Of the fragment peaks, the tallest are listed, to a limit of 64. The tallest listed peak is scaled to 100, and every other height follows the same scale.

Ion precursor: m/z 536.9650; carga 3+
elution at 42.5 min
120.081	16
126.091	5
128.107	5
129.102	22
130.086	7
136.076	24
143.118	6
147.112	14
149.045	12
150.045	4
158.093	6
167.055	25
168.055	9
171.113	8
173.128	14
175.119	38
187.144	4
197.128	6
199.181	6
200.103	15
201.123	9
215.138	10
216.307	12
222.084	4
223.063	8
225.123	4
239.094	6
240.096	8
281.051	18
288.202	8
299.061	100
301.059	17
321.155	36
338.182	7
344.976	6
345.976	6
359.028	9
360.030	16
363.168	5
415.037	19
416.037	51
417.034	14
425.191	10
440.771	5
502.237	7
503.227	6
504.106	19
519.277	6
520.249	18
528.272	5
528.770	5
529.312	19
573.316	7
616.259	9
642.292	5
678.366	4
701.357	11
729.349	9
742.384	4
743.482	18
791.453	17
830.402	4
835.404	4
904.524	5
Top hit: RDTENIHGATLLLR [very likely, 90%]
Elemental formula: C68H117N23O22
Calculated mass: 1607.8744 Da
Mass error: -0.7 ppm
Bonds covered: 5 of 13
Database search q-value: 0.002
Species: Mus musculus
Observed mass: 1607.873 Da
Stretches of unproven order: R1-N5, G8-L12
Fragment ions: y1-NH3 at 158.093, y1 at 175.119, y2 at 288.202, b7-NH3++ at 425.191, y8++ at 440.771, b5 at 616.259, a6 at 701.357, b6 at 729.349, y7 at 743.482

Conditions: The biological material was derived from Mus musculus. Sample conditions: strain: C57BL/6; material: jejunum enterocytes. Digestion of the proteins employed trypsin. Frag. method: HCD.